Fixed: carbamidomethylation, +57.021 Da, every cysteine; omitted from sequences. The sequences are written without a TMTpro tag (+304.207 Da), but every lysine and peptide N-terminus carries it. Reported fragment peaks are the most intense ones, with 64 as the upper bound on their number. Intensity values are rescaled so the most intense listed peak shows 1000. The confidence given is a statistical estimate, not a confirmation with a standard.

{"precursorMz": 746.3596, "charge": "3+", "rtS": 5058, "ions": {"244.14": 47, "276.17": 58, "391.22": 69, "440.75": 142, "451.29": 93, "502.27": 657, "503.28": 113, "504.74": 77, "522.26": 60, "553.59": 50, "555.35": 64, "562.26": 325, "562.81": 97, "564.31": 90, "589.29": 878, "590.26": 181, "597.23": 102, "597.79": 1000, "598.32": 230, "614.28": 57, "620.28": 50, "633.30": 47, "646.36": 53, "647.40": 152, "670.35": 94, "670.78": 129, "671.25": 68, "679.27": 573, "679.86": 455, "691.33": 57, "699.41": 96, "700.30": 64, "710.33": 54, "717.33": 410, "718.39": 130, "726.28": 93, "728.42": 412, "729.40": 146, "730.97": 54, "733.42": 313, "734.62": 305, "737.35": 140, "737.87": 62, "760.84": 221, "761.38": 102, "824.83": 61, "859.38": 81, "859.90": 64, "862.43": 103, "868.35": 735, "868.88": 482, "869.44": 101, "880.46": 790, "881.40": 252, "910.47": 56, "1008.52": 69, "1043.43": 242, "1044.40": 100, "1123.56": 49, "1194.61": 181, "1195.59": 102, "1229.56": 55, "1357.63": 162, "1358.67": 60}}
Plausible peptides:
- AEDLFQDAYYQSPETR, probability 0.99
Calculated monoisotopic mass: 2236.0609 Da
Explained intensity: 65%
Bond coverage: 9 of 15
Observed mass: 2236.057 Da
Assignments: 597.79 -> b(8) 2+; 589.29 -> y(5); 880.46 -> y(7) or b(5); 868.35 -> b(12) 2+; 502.27 -> y(4); 679.27 -> y(11) 2+ or b(9) 2+; 717.33 -> y(6); 562.26 -> b(7) 2+; 733.42 -> b(4); 1043.43 -> y(8); 760.84 -> b(10) 2+; 590.26 -> y(5) iso1; 1194.61 -> b(8); 1357.63 -> y(11) or b(9); 440.75 -> y(7) 2+ or b(5) 2+; 718.39 -> y(6) iso1; 503.28 -> y(4) iso1; 862.43 -> b(5)-H2O or y(7)-H2O; 1195.59 -> b(8) iso1; 1044.40 -> y(8) iso1; 699.41 -> y(6)-H2O; 670.35 -> b(9)-H2O 2+ or y(11)-H2O 2+; 859.38 -> b(12)-H2O 2+; 504.74 -> b(6) 2+; 1008.52 -> b(6); 824.83 -> b(11) 2+; 522.26 -> y(8) 2+; 276.17 -> y(2); 1229.56 -> y(10); 620.28 -> b(3); 1123.56 -> b(7)

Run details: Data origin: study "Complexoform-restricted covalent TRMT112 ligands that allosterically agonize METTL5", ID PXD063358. Origin (species): Homo sapiens. Experimental condition: strain: Ramos; material: cells; extract: streptavidin enrichment of probe-labelled proteins (protein-directed ABPP); method: TMT multiplex, MS3, Orbitrap; multiplexed conditions: DMSO or competitors FWG-1A, FWG-1B, FWG-2A, FWG-2B (50 µM, 3 h) followed by alkyne probes FWG-3A, FWG-3B, FWG-4A, FWG-4B (10 µM, 1 h); fraction: 05. The protease here was trypsin. These are CID spectra. Fragment tolerance: 0.5 m/z.